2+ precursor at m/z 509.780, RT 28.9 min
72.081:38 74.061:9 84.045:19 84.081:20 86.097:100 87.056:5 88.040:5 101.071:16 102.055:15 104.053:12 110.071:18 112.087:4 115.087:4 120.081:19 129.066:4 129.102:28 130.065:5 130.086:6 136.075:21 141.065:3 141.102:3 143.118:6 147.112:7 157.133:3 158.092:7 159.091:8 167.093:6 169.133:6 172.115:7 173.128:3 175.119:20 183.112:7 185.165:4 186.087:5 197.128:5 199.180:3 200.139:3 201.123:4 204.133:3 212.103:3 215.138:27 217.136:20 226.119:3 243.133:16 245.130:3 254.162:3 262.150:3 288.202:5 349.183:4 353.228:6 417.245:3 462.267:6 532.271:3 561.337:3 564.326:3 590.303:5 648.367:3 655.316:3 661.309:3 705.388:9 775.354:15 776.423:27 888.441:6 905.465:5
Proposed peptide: LEAGSVLSSR (near certain, 99%)
Molecular formula: C42H75N13O16
Monoisotopic mass: 1017.5455 Da
Share of listed intensity explained: 53%
Backbone bonds with an ion: 9 of 9
From protein: Uncharacterized protein (PTTT1_LOCUS11154, A0A8J9SYL6)
Location: 1114-1123
Species: Phaeodactylum tricornutum
Residues whose order the peaks leave open: none
Peak labels:
72.08 → immonium V
84.05 → immonium E-H2O
86.10 → immonium L/I
101.07 → internal-AG-CO
102.06 → immonium E
112.09 → immonium R-NH3
129.07 → internal-AG
158.09 → y1-NH3
173.13 → internal-LS-CO
175.12 → y1
183.11 → internal-LS-H2O
201.12 → internal-LS
215.14 → a2
243.13 → b2
262.15 → y2
349.18 → y3
462.27 → y4
561.34 → y5
648.37 → y6
705.39 → y7
776.42 → y8
888.44 → y9-NH3
905.47 → y9

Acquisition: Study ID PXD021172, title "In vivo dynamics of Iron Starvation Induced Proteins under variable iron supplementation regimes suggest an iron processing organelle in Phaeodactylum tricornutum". Sample from Phaeodactylum tricornutum. The sample: material: cells. Digestion was done with trypsin. Which instrument? Q Exactive Plus.